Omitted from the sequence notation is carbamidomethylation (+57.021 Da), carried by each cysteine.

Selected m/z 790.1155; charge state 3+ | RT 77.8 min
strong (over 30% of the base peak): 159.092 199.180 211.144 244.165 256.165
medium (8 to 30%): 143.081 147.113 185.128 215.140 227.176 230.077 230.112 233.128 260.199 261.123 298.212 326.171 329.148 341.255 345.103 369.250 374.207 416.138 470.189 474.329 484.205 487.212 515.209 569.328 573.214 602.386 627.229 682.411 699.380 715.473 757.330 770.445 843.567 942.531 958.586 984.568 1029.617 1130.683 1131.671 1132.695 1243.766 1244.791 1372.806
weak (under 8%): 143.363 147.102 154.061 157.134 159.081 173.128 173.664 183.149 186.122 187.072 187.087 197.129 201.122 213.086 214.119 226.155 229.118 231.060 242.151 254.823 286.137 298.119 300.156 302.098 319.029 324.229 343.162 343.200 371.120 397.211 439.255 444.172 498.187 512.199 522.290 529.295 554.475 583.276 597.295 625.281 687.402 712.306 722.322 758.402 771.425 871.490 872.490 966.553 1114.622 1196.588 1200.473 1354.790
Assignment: AALILADDNVEITADKLQTLIK
P(correct): 0.99
Modified residues: none; Theoretical neutral mass: 2367.3261 Da; Precursor error: -0.6 ppm; Matched intensity: 35%; Bond coverage: 14 of 21; Protein's organism: Madurella mycetomatis; Measured neutral mass: 2367.325 Da
Peak assignments:
147.113,y1
260.199,y2
474.329,y4
602.386,y5
715.473,y6
843.567,y7
958.586,y8
1029.617,y9
1130.683,y10
1243.766,y11
1372.806,y12
143.081,b2
256.165,b3
369.250,b4
1354.790,y12-18
341.255,a4
298.212,internal-ALI
300.156,internal-LAD
302.098,internal-ADD
329.148,internal-DNV
343.162,internal-NVE
343.200,internal-LQT
345.103,internal-DDN
416.138,internal-ADDN
444.172,internal-DDNV

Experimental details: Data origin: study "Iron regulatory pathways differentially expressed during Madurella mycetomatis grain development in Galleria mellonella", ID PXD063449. Sampled organism(s): Madurella mycetomatis. The protein sample was treated with trypsin for digestion. Acquisition details: instrument Q Exactive, fragmentation HCD.